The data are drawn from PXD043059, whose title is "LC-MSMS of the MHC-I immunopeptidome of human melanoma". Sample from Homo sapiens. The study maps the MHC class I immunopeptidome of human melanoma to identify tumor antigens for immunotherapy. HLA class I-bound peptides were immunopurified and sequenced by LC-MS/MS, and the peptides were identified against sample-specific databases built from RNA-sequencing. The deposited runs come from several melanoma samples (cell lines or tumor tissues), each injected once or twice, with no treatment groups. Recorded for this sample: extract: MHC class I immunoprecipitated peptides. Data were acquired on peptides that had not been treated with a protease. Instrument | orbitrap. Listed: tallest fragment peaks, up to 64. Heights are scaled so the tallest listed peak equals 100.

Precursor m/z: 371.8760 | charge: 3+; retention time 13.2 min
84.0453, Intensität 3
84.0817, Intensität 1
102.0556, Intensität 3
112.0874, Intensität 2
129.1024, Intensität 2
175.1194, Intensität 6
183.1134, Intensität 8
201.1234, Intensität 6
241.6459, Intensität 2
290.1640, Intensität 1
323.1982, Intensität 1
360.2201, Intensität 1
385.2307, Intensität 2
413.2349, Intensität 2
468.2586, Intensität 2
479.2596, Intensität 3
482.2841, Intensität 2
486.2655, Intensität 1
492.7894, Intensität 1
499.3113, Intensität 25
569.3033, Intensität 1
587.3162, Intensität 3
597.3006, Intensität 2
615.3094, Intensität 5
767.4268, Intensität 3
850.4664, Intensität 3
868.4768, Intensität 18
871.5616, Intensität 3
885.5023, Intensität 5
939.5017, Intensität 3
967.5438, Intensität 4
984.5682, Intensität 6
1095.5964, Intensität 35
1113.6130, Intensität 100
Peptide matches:
1. EVTREPARR (very high)
Modified residues: none
Precursor error: +1.0 ppm
Intensity explained: 77%
Bond coverage: 5 of 8
Protein match: Ankyrin repeat and LEM domain-containing protein 2 (ANKLE2, Q86XL3)
Protein positions: 815-823
Protein's organism: Homo sapiens
Observed mass: 1112.606 Da
Residues whose order the peaks leave open: T3-R4, P6-R8
Fragment annotation: 84.0453: immonium E-18 | 102.0556: a1 | 112.0874: immonium R-17 | 175.1194: y1 | 201.1234: a2 | 241.6459: y4-17^2 | 385.2307: y3-17 | 468.2586: b4-18 | 482.2841: y4-17 | 486.2655: b4 | 492.7894: y8^2 | 499.3113: y4 | 587.3162: a5 | 597.3006: b5-18 | 615.3094: b5 | 767.4268: y6-17 | 868.4768: y7-17 | 885.5023: y7 | 939.5017: b8 | 967.5438: y8-17 | 984.5682: y8 | 1113.6130: parent